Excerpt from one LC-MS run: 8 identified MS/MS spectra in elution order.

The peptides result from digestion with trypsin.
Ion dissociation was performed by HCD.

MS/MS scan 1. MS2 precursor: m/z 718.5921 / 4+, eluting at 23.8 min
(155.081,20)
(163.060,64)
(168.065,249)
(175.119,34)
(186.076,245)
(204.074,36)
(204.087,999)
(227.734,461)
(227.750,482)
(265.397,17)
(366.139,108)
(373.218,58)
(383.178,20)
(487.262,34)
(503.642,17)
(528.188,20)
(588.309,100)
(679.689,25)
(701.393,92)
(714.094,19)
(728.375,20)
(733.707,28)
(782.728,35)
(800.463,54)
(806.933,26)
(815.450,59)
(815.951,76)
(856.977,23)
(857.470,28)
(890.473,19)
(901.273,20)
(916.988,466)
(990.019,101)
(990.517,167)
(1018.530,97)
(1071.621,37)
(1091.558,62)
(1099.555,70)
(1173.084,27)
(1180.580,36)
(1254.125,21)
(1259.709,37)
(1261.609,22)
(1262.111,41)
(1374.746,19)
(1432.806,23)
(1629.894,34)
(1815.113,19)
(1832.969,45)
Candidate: GKAN[+1241.4545]STGTLVITNPTR [90%]
Modifications: an N-glycan of composition HexNAc3Hex3Fuc1 on N4
Chemical formula: C116H199N25O58
Observed mass: 2870.339 Da
Fragment assignments:
  175.119 y1 +R
  373.218 y3 +PT
  487.262 y4 +N
  588.309 y5 +T
  701.393 y6 +I
  800.463 y7 +V
  1071.621 y10 +GTL
  168.065 HexNAc-2H2O
  186.076 HexNAc-H2O
  204.087 HexNAc
  366.139 HexHexNAc
  528.188 Hex2HexNAc
  815.450 Y0²⁺
  916.988 Y1²⁺
  990.019 Y1+Fuc²⁺
  1018.530 Y2²⁺
  1091.558 Y2+Fuc²⁺
  1099.555 Y3²⁺
  1180.580 Y4²⁺
  1261.609 Y5²⁺
  1629.894 Y0
  1832.969 Y1
  815.951 Y0²⁺+i
  990.517 Y1+Fuc²⁺+i
  1262.111 Y5²⁺+i

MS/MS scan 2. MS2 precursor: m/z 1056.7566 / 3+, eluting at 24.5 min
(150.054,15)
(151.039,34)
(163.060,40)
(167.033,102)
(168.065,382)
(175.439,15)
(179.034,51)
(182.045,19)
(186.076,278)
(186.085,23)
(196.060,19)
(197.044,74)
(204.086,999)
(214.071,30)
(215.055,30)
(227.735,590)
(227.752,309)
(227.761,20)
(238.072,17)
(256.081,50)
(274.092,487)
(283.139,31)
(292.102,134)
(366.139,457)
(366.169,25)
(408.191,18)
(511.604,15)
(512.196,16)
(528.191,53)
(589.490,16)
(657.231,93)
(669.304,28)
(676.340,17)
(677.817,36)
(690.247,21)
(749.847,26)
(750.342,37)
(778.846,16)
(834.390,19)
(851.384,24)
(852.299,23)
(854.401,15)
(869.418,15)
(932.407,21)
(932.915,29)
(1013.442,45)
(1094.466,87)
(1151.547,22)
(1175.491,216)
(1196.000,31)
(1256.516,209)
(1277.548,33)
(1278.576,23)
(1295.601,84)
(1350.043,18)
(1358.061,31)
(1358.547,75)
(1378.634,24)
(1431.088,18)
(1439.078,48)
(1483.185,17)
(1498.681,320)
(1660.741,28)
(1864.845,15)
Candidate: GSPGQTVNFTC[+57.0215]K carrying about 1873 Da of N-glycan of unsettled composition [90%]
Observed mass: 3167.248 Da
Fragment assignments:
  408.191 y3 +TC[+57.0215]K
  669.304 y5 +NF
  869.418 y7 +TV
  1151.547 y10 +PGQ
  168.065 HexNAc-2H2O
  186.076 HexNAc-H2O
  204.086 HexNAc
  274.092 NeuAc-H2O
  292.102 NeuAc
  366.139 HexHexNAc
  528.191 Hex2HexNAc
  657.231 HexHexNAcNeuAc
  749.847 Y1²⁺
  851.384 Y2²⁺
  932.407 Y3²⁺
  1013.442 Y4²⁺
  1094.466 Y5²⁺
  1295.601 Y0
  1498.681 Y1
  186.085 internal-GQ
  283.139 internal-PGQ
  750.342 Y1²⁺+i
  932.915 Y3²⁺+i

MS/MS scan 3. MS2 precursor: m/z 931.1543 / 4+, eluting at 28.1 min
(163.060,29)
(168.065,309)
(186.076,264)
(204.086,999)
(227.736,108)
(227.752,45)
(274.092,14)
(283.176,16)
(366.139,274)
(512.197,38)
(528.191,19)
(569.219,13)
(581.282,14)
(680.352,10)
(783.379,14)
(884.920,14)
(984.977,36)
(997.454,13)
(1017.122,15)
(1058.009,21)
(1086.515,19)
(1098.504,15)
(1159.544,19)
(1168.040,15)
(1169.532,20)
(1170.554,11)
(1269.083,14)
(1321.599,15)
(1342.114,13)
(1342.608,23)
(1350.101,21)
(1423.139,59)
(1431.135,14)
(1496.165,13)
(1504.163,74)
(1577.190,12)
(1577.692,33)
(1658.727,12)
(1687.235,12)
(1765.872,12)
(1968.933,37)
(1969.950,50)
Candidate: ISPGKNATGMEVGWYR carrying about 1956 Da of N-glycan of unsettled composition [90%]
Observed mass: 3720.588 Da
Fragment assignments:
  581.282 y4
  680.352 y5 +V
  997.454 y8 +GME
  1098.504 y9 +T
  1169.532 y10 +A
  783.379 y14²⁺
  1086.515 b11
  168.065 HexNAc-2H2O
  186.076 HexNAc-H2O
  204.086 HexNAc
  366.139 HexHexNAc
  512.197 HexHexNAcFuc
  528.191 Hex2HexNAc
  984.977 Y1²⁺
  1058.009 Y1+Fuc²⁺
  1159.544 Y2+Fuc²⁺
  1765.872 Y0
  1968.933 Y1
  283.176 internal-PGK
  1969.950 Y1+i

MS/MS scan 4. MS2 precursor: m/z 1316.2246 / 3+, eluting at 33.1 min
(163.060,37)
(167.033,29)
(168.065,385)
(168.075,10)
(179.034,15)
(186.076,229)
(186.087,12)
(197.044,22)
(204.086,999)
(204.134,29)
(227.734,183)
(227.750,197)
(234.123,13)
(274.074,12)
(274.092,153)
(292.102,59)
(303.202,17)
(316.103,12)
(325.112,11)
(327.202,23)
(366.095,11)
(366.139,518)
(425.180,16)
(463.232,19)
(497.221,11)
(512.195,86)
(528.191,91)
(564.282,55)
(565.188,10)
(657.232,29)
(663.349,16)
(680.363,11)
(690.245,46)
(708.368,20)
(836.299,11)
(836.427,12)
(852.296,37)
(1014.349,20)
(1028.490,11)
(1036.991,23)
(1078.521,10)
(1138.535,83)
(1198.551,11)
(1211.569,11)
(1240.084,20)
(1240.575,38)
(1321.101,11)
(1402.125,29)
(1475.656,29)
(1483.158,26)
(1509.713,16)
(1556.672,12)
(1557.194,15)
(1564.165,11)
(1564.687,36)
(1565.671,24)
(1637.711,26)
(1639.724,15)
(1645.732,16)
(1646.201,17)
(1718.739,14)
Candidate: VINFYAGANQSMNVTC[+57.0215]VGK plus an N-glycan near 1874 Da; its composition is open [90%]
Observed mass: 3945.652 Da
Fragment assignments:
  204.134 y2 +GK
  303.202 y3 +V
  463.232 y4 +C[+57.0215]
  564.282 y5 +T
  663.349 y6 +V
  327.202 b3 +VIN
  708.368 b6 +FYA
  836.427 b8 +GA
  1078.521 b10 +NQ
  1509.713 b14
  168.065 HexNAc-2H2O
  186.076 HexNAc-H2O
  204.086 HexNAc
  366.139 HexHexNAc
  512.195 HexHexNAcFuc
  528.191 Hex2HexNAc
  1036.991 Y0²⁺
  1138.535 Y1²⁺
  1211.569 Y1+Fuc²⁺
  1240.084 Y2²⁺
  1321.101 Y3²⁺
  1402.125 Y4²⁺
  1483.158 Y5²⁺
  186.087 internal-AN
  425.180 internal-NFY
  1240.575 Y2²⁺+i

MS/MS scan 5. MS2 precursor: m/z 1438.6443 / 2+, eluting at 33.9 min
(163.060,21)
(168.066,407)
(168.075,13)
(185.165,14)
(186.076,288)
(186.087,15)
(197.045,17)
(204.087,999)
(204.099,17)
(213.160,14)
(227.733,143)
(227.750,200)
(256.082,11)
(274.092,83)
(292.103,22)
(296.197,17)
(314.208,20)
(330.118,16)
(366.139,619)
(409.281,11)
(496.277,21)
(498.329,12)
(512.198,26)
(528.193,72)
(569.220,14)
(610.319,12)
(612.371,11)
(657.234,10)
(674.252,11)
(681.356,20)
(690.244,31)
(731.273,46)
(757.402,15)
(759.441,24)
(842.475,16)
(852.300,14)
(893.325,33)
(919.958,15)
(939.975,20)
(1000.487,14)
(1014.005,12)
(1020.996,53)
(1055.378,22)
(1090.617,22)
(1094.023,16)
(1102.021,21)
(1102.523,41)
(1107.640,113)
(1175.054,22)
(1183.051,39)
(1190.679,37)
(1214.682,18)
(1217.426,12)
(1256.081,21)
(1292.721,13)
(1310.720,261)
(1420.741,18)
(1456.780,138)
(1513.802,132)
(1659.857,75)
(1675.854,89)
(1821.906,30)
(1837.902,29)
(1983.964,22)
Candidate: VLTLANFTTK carrying about 1769 Da of N-glycan of unsettled composition [90%]
Observed mass: 2875.274 Da
Fragment assignments:
  496.277 y4
  610.319 y5 +N
  681.356 y6 +A
  213.160 b2 +VL
  314.208 b3 +T
  498.329 b5 +LA
  612.371 b6 +N
  759.441 b7 +F
  296.197 b3-H2O
  409.281 b4-H2O
  842.475 b8-H2O
  185.165 a2
  168.066 HexNAc-2H2O
  186.076 HexNAc-H2O
  204.087 HexNAc
  366.139 HexHexNAc
  512.198 HexHexNAcFuc
  528.193 Hex2HexNAc
  757.402 Y2²⁺
  1000.487 Y5²⁺
  1107.640 Y0
  1310.720 Y1
  1456.780 Y1+Fuc
  1513.802 Y2
  1659.857 Y2+Fuc
  1675.854 Y3
  1837.902 Y4
  186.087 internal-AN

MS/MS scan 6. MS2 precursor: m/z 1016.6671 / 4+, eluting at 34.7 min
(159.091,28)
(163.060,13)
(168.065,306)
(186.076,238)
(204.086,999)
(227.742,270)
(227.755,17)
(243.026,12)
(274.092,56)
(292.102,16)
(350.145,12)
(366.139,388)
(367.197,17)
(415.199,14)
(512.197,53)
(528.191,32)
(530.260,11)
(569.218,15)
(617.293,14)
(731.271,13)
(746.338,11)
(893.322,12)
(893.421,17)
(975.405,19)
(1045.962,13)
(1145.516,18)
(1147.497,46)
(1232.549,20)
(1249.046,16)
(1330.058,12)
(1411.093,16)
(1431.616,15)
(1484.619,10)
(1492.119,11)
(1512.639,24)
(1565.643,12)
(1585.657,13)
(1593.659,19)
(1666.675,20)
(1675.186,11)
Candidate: LDWLGNC[+57.0215]SGLNDESYGYK plus an N-glycan near 1972 Da; its composition is open, taking the precursor as the M+1 isotope peak [90%]
Observed mass: 4062.639 Da
Fragment assignments:
  367.197 y3 +GYK
  530.260 y4 +Y
  617.293 y5 +S
  746.338 y6 +E
  975.405 y8 +ND
  1145.516 y10 +GL
  1232.549 y11 +S
  415.199 b3 +LDW
  168.065 HexNAc-2H2O
  186.076 HexNAc-H2O
  204.086 HexNAc
  366.139 HexHexNAc
  512.197 HexHexNAcFuc
  528.191 Hex2HexNAc
  1045.962 Y0²⁺
  1147.497 Y1²⁺
  1249.046 Y2²⁺
  1330.058 Y3²⁺
  1411.093 Y4²⁺
  1492.119 Y5²⁺
  159.091 immonium W

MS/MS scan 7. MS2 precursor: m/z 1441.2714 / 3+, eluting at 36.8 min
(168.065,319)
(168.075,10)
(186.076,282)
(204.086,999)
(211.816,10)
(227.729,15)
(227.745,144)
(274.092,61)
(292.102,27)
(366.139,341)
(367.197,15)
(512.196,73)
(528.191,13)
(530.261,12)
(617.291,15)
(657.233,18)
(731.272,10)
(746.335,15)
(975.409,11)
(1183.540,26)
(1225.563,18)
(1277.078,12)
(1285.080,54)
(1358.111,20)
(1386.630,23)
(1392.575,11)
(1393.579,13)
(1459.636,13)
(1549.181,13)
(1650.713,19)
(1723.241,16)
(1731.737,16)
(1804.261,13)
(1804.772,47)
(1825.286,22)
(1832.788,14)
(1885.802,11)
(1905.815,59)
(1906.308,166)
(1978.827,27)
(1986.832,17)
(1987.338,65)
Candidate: FKLDWLGNC[+57.0215]SGLNDESYGYK with an N-glycan of about 1956 Da, composition not settled [90%]
Observed mass: 4320.792 Da
Fragment assignments:
  367.197 y3 +GYK
  530.261 y4 +Y
  617.291 y5 +S
  746.335 y6 +E
  975.409 y8 +ND
  1392.575 y12
  168.065 HexNAc-2H2O
  186.076 HexNAc-H2O
  204.086 HexNAc
  366.139 HexHexNAc
  512.196 HexHexNAcFuc
  528.191 Hex2HexNAc
  1183.540 Y0²⁺
  1285.080 Y1²⁺
  1358.111 Y1+Fuc²⁺
  1386.630 Y2²⁺
  1393.579 y12+i

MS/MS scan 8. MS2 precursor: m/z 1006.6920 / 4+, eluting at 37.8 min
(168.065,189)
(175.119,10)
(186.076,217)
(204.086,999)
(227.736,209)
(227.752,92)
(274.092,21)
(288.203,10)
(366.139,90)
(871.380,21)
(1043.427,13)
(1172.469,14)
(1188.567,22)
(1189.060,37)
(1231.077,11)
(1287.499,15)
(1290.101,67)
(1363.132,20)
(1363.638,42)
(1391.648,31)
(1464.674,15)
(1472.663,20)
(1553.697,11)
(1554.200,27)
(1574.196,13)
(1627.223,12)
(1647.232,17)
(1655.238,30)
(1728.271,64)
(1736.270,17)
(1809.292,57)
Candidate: VLTLAN[+1647.6132]FTTKDEGDYMC[+57.0215]ELR [90%]
Modifications: an N-glycan of composition HexNAc5Hex3Fuc1 on N6 and carbamidomethylation on C17
Chemical formula: C166H267N31O79S2
Observed mass: 4022.739 Da
Fragment assignments:
  175.119 y1 +R
  288.203 y2 +L
  871.380 y6
  1043.427 y8 +GD
  1172.469 y9 +E
  1287.499 y10 +D
  168.065 HexNAc-2H2O
  186.076 HexNAc-H2O
  204.086 HexNAc
  366.139 HexHexNAc
  1188.567 Y0²⁺
  1290.101 Y1²⁺
  1363.132 Y1+Fuc²⁺
  1391.648 Y2²⁺
  1464.674 Y2+Fuc²⁺
  1472.663 Y3²⁺
  1553.697 Y4²⁺
  1189.060 Y0²⁺+i
  1363.638 Y1+Fuc²⁺+i
  1554.200 Y4²⁺+i